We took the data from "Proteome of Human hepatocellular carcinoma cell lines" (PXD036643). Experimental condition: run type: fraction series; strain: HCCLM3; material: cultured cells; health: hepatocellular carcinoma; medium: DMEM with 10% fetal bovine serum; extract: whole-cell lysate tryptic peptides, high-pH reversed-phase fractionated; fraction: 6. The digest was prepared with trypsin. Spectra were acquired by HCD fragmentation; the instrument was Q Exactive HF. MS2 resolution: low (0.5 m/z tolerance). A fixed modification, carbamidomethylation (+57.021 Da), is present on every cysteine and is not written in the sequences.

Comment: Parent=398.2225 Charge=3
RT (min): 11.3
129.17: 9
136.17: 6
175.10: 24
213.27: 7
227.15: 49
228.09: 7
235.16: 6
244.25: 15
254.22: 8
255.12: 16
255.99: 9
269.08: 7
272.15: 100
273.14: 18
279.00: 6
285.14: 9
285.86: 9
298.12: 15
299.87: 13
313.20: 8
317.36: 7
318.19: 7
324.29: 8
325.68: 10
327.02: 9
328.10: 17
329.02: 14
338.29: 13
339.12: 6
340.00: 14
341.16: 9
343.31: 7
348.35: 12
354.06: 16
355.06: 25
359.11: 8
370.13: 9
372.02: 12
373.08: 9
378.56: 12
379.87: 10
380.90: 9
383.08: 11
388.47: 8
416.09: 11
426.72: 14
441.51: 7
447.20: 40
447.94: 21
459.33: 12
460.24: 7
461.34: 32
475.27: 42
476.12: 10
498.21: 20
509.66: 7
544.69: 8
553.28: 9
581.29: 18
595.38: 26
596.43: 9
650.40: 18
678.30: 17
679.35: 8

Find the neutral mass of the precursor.
1191.646 Da, which is the difference m/z − 1.00728 multiplied by 3.

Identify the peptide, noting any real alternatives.
SRPTRPPEPR
Reliability: 99%
Runners-up: none found

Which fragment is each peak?
175.10 y1 | 227.15 b2-NH3 | 254.22 y2-H2O | 255.12 y2-NH3 | 272.15 y2 | 298.12 y5^2+ | 299.87 b5^2+ | 313.20 a3 | 348.35 b6^2+ | 426.72 y7^2+ | 461.34 b8^2+ | 475.27 y8^2+ | 498.21 y4 | 553.28 y9^2+ | 595.38 y5 | 596.43 y5 13C

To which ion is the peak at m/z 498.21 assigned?
The peak at m/z 498.21 is y4: the last 4 residues (PEPR), charge 1+.